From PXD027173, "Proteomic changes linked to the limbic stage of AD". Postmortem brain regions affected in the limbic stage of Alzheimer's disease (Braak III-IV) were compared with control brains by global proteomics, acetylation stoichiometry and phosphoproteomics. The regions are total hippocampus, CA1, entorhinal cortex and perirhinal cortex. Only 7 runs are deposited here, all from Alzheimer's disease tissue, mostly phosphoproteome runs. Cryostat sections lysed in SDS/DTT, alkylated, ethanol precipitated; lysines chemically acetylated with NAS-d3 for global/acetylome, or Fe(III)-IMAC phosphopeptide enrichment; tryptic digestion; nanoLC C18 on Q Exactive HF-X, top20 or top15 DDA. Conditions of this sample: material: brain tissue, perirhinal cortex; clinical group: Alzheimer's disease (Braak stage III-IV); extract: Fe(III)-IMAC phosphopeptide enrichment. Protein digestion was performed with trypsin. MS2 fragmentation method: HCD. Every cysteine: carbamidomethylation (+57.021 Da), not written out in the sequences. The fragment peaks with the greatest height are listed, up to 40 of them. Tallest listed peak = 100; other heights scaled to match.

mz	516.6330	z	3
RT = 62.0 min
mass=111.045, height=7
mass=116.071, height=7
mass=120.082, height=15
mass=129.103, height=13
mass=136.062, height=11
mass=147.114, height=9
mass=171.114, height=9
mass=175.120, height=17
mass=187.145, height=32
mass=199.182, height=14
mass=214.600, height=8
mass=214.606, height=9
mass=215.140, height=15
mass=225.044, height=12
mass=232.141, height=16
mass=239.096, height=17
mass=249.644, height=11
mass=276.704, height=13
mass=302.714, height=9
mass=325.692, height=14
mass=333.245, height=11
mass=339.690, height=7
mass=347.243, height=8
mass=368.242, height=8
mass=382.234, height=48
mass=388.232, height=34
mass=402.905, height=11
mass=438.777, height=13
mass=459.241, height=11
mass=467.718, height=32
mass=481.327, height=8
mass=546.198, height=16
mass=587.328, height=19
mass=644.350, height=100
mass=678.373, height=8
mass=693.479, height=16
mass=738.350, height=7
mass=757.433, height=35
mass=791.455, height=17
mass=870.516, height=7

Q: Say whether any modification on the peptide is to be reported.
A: Yes. What should be reported: phosphorylation on T3.

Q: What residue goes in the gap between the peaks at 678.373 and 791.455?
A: Observed difference: 113.082. Matching residue: leucine or isoleucine (L/I). Residue mass: 113.084.

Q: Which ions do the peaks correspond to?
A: y1 +R = 175.120, y2 +G = 232.141, y4 +GV = 388.232, y6 +AQ = 587.328, y7 +G = 644.350, y8 +I = 757.433, y9 +L = 870.516, b5 = 678.373, b5²⁺ = 339.690, b6 +L = 791.455, b3-H3PO4 = 368.242, b4-H3PO4 = 481.327, b6-H3PO4 = 693.479, b6-H3PO4²⁺ = 347.243, internal-IG = 171.114

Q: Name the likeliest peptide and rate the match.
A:
1. RKT(+79.97)LVLIGAQGVGR, almost certain

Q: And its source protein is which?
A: Protein PALS2 (PALS2, Q9NZW5), residues 338 to 351 (shared; other genes: 1).

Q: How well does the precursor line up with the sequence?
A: The calculated m/z comes out at 516.6309, for an error of +4.1 ppm.

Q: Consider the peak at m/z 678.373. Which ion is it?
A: The signal at m/z 678.373 is annotated b5: the first 5 residues (RKTLV), charge 1+.

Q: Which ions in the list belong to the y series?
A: y1, y2, y4, y6, y7, y8 and y9.